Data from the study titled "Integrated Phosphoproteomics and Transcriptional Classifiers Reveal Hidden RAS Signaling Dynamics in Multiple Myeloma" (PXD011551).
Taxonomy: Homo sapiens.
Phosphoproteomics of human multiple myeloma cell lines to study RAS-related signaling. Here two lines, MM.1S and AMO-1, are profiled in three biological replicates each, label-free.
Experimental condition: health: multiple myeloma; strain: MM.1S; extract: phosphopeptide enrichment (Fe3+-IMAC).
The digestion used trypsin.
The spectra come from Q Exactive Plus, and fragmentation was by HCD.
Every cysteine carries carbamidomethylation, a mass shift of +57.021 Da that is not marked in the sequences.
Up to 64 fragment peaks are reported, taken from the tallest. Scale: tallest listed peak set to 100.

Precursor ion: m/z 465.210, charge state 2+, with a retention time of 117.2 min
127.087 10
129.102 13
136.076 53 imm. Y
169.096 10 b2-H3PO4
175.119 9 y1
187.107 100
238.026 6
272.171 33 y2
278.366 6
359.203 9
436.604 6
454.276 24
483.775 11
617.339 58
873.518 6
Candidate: VS[Phospho]YEVPR
ID confidence: more likely than not, 65%
Other candidates: VSY[Phospho]EVPR - less likely, 25%